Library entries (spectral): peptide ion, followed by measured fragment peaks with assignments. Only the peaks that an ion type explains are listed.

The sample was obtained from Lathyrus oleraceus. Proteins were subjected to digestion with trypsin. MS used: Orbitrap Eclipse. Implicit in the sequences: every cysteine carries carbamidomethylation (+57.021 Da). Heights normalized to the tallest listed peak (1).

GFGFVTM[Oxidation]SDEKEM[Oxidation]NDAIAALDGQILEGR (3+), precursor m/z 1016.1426
1142.617:1.00 "y11"
887.458:0.55 "y8"
1071.579:0.53 "y10"
772.433:0.51 "y7"
1000.542:0.45 "y9"
1255.702:0.23 "y12"
232.140:0.19 "y2"
177.102:0.17 "a2"
361.184:0.17 "y3"
381.192:0.17 "a4"
262.119:0.15 "b3"
120.080:0.13 "imm F"
1270.595:0.12 "y23²⁺ M+1"
1326.736:0.12 "y13"
480.261:0.11 "a5"
474.267:0.11 "y4"
409.187:0.10 "b4"
587.355:0.10 "y5"
860.846:0.09 "b15²⁺"
508.254:0.08 "b5"
1270.098:0.07 "y23²⁺"
1238.592:0.07 "y23-CH4SO²⁺ M+1"
1146.549:0.07 "y21²⁺ M+1"
896.366:0.05 "b16²⁺"
887.851:0.05 "b16-NH3²⁺"
205.097:0.05 "b2"
301.115:0.04 "internal-NDA"
1146.042:0.04 "y21²⁺"
609.309:0.03 "b6"
852.326:0.03 "b15-NH3²⁺"
715.410:0.03 "y6"
756.331:0.03 "b7"
1238.082:0.03 "y23-CH4SO²⁺"
1124.599:0.03 "y11-H2O"
851.847:0.03 "b15-H2O²⁺"
581.312:0.03 "a6"
304.164:0.03 "internal-GFV"
175.119:0.02 "y1"
Confidence: very strong, 99%